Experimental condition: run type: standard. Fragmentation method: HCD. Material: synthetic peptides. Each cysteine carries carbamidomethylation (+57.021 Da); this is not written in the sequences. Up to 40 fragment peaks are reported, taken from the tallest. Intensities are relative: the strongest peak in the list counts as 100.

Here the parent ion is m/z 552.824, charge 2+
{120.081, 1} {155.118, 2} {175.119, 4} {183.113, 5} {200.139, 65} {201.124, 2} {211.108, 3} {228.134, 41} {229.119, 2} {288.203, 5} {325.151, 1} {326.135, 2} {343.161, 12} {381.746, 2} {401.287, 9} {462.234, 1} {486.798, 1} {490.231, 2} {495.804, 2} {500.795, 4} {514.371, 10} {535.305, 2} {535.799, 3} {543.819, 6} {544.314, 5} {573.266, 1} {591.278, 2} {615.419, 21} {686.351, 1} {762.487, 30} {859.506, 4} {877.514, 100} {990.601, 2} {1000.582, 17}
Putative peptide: NLDFTILLR
Posterior probability: 0.99
Mods: none; Chemical formula: C51H85N13O14; Calculated mass: 1103.6339 Da; Share of listed intensity explained: 92%; Cleavages seen: 8 of 8
Assignments:
- 120.081: imm(F)
- 175.119: y1
- 200.139: a2
- 201.124: int(LD-CO)
- 211.108: b2-NH3
- 228.134: b2
- 229.119: int(LD)
- 288.203: y2
- 325.151: b3-H2O
- 326.135: b3-NH3
- 343.161: b3
- 381.746: y6++
- 401.287: y3
- 462.234: a4
- 486.798: y8-H2O++
- 490.231: b4
- 495.804: y8++
- 514.371: y4
- 543.819: parent-H2O++
- 544.314: parent-NH3++
- 573.266: b5-H2O
- 591.278: b5
- 615.419: y5
- 686.351: b6-H2O
- 762.487: y6
- 859.506: y7-H2O
- 877.514: y7
- 990.601: y8